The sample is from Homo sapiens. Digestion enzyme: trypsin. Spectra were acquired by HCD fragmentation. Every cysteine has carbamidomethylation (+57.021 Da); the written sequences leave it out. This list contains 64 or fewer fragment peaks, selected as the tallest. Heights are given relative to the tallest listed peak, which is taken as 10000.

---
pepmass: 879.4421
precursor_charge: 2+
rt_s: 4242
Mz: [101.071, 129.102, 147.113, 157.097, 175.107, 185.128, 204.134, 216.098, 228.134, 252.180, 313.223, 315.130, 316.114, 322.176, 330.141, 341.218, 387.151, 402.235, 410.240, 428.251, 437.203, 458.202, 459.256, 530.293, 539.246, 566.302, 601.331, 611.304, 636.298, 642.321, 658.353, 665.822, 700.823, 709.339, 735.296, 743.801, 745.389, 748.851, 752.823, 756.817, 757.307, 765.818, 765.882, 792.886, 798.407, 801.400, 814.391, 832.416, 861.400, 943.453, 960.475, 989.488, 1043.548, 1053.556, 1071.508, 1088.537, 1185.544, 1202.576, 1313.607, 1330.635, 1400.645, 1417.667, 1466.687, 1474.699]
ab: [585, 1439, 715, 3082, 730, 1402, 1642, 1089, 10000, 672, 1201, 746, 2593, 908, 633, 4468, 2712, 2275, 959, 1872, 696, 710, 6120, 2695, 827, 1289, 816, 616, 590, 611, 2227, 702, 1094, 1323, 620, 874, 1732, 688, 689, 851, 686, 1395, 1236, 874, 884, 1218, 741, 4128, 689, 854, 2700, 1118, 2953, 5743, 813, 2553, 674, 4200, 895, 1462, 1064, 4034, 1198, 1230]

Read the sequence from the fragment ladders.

A neutral mass of 1756.870 Da follows from the precursor at m/z 879.4421 with charge 2+.

Reading the y ions from the C-terminus, with water plus a proton (19.018) as the start:
y1 147.113: +128.095 = K
y2 204.134: +57.021 = G
y4 402.235: +198.101 = a gap (could be P + T, in either order)
y5 459.256: +57.021 = G
y6 530.293: +71.037 = A
y7 601.331: +71.038 = A
y8 658.353: +57.022 = G
y9 745.389: +87.036 = S
y10 832.416: +87.027 = S
y11 960.475: +128.059 = Q
y12 1088.537: +128.062 = Q
y13 1202.576: +114.039 = N
y14 1330.635: +128.059 = Q
y15 1417.667: +87.032 = S
Intact peptide (MH+) less the final y ion: 340.21 = an open gap

b ions: N-terminus first, starting mass one proton (1.007):
b 157.097: +156.090 = a gap (could be R, or G + V, in either order)
b 228.134: +71.037 = A
b 341.218: +113.084 = L/I
b 428.251: +87.033 = S
b 798.407: +370.156 = an open gap

Reading, N- to C-terminus: <156.090>ALSQNQQSSGAAG<198.101>GK (unresolved stretches are given as masses). L = Leu or Ile.

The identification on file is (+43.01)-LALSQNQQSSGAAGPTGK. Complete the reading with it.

(+43.01)-L weighs 156.090, for the gap of 156.090.
PT weighs 198.100, for the gap of 198.101.
Its calculated mass is 1756.870 Da, and the precursor gives 1756.870.

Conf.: 0.99
Matched peaks: y1+ (147.113); y2+ (204.134); y4+ (402.235); y5+ (459.256); y6+ (530.293); y7+ (601.331); y8+ (658.353); y9+ (745.389); y10+ (832.416); y11+ (960.475); y12+ (1088.537); y13+ (1202.576); y14+ (1330.635); y14++ (665.822); y15+ (1417.667); y15++ (709.339); y16++ (765.882); y17++ (801.400); b1+ (157.097); b2+ (228.134); b3+ (341.218); b4+ (428.251); b7+ (798.407); y11-NH3+ (943.453); y12-NH3+ (1071.508); y13-NH3+ (1185.544); y14-NH3+ (1313.607); y15-NH3+ (1400.645); y15-NH3++ (700.823); y17-NH3++ (792.886); b4-H2O+ (410.240); a1+ (129.102); a3+ (313.223); int AL (185.128); int SQ (216.098); int SQN (330.141); int SQNQ (458.202); immonium Q (101.071)